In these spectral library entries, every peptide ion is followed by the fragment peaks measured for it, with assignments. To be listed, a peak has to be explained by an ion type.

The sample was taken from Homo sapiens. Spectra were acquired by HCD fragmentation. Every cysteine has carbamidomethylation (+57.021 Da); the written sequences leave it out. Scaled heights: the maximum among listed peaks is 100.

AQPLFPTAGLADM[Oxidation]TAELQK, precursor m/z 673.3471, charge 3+
120.081 <17> immonium F
129.102 <28> y1-H2O+
130.086 <14> y1-NH3+
143.118 <5> int(GL-CO)
147.113 <26> y1+
157.133 <19> int(LA-CO)
171.113 <6> int(GL)
181.097 <12> int(PT-H2O)
183.076 <67> b2-NH3+
183.149 <63> int(PL-CO)
185.129 <13> int(LA)
199.108 <6> int(PT)
200.103 <82> b2+
211.144 <100> int(PL)
242.150 <13> int(LQ)
252.134 <13> int(PTA-H2O)
257.160 <12> y2-H2O+
258.145 <19> y2-NH3+
263.069 <4> int(DM[Oxidation])
270.144 <5> int(PTA)
275.171 <17> y2+
297.154 <4> b3+
327.167 <10> int(PTAG)
336.189 <4> y6-H2O++
358.213 <58> int(PLF)
388.255 <31> y3+
409.707 <10> y7-H2O++
410.242 <5> b4+
418.712 <4> y7++
440.249 <5> int(PTAGL)
467.218 <4> y8-H2O++
502.737 <5> y9-H2O++
511.289 <6> int(PTAGLA)
517.298 <29> y4+
556.315 <4> int(PLFPT)
557.308 <27> b5+
588.335 <41> y5+
671.377 <5> y6-H2O+
689.384 <39> y6+
699.367 <15> y14-CH4SO++
722.360 <7> y14-H2O++
731.363 <32> y14++
772.417 <10> y7-CH4SO+
795.896 <5> y15-H2O++
804.897 <13> y15++
805.398 <14> y15++ isotope
818.405 <6> y7-H2O+
836.419 <24> y7+
883.476 <10> b9+
887.449 <22> y8-CH4SO+
909.966 <12> y17++
910.472 <16> y17++ isotope
933.439 <10> y8-H2O+
951.445 <44> y8+
958.486 <23> y9-CH4SO+
1022.477 <40> y9+
1128.596 <11> y11-CH4SO+
1135.563 <11> y10+
1192.573 <22> y11+
1263.615 <6> y12+
1397.730 <16> y14-CH4SO+
1461.728 <34> y14+
Confidence: 99%

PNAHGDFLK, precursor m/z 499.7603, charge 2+
110.073 <42> immonium H
120.082 <25> immonium F
129.103 <84> y1-H2O+
130.088 <79> y1-NH3+
147.114 <100> y1+
184.109 <12> a2+
186.089 <8> int(NA)
209.105 <7> int(AH)
212.105 <64> b2+
260.200 <24> y2+
283.143 <32> b3+
296.628 <7> b6++
310.116 <12> int(HGD)
320.127 <7> int(GDF)
358.695 <28> y6++
370.164 <9> b7++
381.155 <10> int(AHGD)
392.207 <9> a4+
394.214 <23> y7++
407.267 <48> y3+
420.201 <11> b4+
451.234 <15> y8++
491.252 <43> precursor-NH3++
574.237 <8> b6-H2O+
579.320 <82> y5+
592.253 <47> b6+
698.359 <8> y6-H2O+
711.327 <12> a7+
716.380 <60> y6+
739.325 <48> b7+
787.415 <70> y7+
835.386 <9> b8-NH3+
852.404 <30> b8+
901.457 <48> y8+
Confidence: 99%